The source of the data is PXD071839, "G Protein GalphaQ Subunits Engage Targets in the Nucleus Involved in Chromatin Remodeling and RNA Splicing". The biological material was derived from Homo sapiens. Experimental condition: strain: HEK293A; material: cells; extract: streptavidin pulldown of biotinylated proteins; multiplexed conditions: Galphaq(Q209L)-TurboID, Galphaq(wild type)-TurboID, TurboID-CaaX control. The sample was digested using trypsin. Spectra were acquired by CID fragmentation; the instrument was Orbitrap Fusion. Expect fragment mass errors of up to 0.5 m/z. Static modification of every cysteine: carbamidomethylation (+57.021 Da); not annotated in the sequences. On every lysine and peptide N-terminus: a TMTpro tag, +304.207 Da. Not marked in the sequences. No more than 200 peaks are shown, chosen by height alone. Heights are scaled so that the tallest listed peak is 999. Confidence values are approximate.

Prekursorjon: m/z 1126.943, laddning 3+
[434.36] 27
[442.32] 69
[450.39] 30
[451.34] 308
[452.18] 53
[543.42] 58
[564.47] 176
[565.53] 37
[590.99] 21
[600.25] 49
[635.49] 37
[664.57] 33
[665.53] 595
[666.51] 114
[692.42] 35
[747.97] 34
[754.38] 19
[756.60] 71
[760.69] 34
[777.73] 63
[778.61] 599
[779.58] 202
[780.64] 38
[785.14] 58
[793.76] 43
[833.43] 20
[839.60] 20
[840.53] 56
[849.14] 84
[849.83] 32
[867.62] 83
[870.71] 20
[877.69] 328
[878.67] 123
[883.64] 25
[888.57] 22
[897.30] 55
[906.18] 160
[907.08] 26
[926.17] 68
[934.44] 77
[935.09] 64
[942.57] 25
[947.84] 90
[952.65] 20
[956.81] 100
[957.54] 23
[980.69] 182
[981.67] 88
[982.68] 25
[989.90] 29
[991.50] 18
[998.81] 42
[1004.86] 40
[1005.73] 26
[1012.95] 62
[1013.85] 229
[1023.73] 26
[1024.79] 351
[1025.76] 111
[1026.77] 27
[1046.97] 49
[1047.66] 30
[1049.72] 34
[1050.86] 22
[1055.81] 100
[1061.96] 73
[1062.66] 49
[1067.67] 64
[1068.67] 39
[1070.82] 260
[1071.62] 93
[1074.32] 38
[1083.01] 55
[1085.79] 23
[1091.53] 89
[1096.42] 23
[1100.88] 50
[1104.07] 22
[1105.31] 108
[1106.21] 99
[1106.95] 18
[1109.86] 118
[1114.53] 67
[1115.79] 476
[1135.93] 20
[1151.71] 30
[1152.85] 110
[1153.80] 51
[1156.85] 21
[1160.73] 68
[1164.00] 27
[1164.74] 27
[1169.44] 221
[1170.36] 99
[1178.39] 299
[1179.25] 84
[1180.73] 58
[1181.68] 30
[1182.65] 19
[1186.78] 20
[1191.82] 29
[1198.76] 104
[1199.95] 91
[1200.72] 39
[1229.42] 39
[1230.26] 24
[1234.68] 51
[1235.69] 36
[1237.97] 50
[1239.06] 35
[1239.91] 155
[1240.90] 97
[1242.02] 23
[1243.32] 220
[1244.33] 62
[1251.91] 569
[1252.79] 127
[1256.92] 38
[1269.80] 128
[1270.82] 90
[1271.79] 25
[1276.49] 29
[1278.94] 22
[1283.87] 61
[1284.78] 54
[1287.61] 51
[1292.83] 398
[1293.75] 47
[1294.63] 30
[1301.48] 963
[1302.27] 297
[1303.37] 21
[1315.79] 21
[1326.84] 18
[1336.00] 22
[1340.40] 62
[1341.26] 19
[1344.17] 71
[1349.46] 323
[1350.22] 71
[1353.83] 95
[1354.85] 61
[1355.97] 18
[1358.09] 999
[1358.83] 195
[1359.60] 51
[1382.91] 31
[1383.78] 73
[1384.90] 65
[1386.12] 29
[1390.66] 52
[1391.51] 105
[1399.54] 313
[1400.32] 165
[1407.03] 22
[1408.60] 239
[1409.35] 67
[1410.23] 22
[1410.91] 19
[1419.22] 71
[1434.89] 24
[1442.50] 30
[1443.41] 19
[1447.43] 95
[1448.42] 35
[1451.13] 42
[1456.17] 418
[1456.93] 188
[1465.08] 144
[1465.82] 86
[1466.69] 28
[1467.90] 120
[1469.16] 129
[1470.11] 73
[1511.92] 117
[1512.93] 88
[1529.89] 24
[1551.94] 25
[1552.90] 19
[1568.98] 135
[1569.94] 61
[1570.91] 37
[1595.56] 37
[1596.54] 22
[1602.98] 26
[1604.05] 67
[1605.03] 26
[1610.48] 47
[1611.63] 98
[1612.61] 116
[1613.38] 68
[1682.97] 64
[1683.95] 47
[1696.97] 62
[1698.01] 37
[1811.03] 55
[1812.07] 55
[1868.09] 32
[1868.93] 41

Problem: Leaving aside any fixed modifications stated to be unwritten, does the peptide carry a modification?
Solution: None.

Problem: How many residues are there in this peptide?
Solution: Residue count: 26.

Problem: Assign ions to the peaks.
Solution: 451.34 y1 +K | 564.47 y2 +L | 665.53 y3 +T | 778.61 y4 +I | 877.69 y5 +V | 1024.79 y6 +F | 1152.85 y7 +Q | 1239.91 y8 +S | 1353.83 y9 +N | 1467.90 y10 +N | 1568.98 y11 +T | 1682.97 y12 +N | 1868.09 y14 +GQ | 1055.81 y16++ +NQ | 1091.53 y17++ +A | 1469.16 y25++ | 442.32 b1 +H | 543.42 b2 +T | 867.62 b6 | 980.69 b7 +L | 1067.67 b8 +S | 1198.76 b9 +M | 1269.80 b10 +A | 1383.78 b11 +N | 1511.92 b12 +Q | 1696.97 b14 +GQ | 849.14 b14++ | 956.81 b16++ +NT | 1013.85 b17++ +N | 1070.82 b18++ +N | 1178.39 b20++ +SQ | 1251.91 b21++ +F | 1301.48 b22++ +V | 1358.09 b23++ +I | 1408.60 b24++ +T | 1465.08 b25++ +L | 1049.72 b8-H2O | 1180.73 b9-H2O | 1105.31 b19-H2O++ | 1399.54 b24-H2O++ | 906.18 y13++ or b15++ | 452.18 y1 isotope | 565.53 y2 isotope | 666.51 y3 isotope | 779.58 y4 isotope | 878.67 y5 isotope | 981.67 b7 isotope | 1025.76 y6 isotope | 1050.86 b8-H2O isotope | 1068.67 b8 isotope | 1153.80 y7 isotope | 1181.68 b9-H2O isotope | 1199.95 b9 isotope | 1240.90 y8 isotope | 1270.82 b10 isotope | 1354.85 y9 isotope | 1384.90 b11 isotope | 1512.93 b12 isotope | 1569.94 y11 isotope | 1683.95 y12 isotope | 1698.01 b14 isotope | 1868.93 y14 isotope

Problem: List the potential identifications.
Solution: {"HTGPGLLSMANQGQNTNNSQFVITLK": "confident, 99%"}

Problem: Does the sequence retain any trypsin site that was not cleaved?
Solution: There are none.

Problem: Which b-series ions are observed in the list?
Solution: b1, b2, b6, b7, b8, b9, b10, b11, b12, b14, b16, b17, b18, b20, b21, b22, b23, b24 and b25.

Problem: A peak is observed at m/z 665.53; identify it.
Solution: The peak at m/z 665.53 belongs to y3, i.e. the last 3 residues (TLK), charge 1+.

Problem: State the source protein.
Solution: E3 SUMO-protein ligase RanBP2 (RANBP2, P49792), residues 3152 to 3177.